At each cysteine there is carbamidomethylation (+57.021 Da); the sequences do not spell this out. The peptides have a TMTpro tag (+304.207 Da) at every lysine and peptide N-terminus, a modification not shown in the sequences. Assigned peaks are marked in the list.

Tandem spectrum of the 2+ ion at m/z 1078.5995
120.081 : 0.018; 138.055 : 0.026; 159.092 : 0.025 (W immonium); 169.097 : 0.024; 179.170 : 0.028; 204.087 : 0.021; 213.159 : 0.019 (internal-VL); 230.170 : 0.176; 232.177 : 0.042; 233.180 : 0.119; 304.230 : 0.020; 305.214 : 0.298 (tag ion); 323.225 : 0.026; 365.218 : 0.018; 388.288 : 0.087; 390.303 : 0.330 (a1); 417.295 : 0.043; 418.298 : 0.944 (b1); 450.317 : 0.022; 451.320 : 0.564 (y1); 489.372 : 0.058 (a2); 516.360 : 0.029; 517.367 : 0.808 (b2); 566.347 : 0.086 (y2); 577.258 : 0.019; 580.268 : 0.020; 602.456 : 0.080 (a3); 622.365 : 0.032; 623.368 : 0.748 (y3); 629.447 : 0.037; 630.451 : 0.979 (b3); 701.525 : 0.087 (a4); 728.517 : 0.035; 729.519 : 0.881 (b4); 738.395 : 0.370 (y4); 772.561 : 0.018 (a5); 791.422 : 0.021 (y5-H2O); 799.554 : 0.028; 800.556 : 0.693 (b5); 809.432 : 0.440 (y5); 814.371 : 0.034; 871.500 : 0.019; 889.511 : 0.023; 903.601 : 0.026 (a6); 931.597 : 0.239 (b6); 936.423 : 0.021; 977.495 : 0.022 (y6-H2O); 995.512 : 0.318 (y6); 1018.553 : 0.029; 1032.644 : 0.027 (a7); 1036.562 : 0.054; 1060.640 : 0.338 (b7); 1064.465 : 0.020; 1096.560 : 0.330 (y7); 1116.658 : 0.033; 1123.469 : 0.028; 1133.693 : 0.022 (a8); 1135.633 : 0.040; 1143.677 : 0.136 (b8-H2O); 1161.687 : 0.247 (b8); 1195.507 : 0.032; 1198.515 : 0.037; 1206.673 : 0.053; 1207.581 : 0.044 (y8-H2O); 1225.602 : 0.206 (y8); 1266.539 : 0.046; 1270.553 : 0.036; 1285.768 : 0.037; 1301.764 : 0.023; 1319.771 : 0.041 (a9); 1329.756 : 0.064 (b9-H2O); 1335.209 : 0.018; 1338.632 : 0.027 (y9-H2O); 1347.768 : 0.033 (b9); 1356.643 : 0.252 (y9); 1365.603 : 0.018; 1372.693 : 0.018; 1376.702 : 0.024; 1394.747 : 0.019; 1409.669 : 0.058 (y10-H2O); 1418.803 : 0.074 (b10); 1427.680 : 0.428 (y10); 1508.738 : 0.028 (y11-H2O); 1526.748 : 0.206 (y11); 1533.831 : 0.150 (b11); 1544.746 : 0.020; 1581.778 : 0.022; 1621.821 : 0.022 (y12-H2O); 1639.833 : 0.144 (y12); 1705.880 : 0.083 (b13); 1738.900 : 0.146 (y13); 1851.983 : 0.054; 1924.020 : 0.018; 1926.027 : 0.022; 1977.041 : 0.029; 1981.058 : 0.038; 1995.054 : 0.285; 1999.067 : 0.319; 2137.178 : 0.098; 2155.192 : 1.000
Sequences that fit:
1) IVLVAMETWADGDK, high, 99%
PTMs: only the fixed ones
Precursor error: +0.0 ppm
Matched intensity: 76%
Bond coverage: 13 of 13
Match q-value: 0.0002
Observed mass: 2155.184 Da
Order not fixed by the main ion series: none

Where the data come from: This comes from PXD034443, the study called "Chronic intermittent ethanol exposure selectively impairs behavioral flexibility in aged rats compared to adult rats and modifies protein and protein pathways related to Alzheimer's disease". This sample is of Rattus norvegicus origin. The sample: material: hippocampus; time: aged (70 weeks old at start); tmt mix: ethanol gavage and water gavage rats; fraction: 12. Enzyme used for proteolysis: trypsin. Source instrument: Q Exactive HF.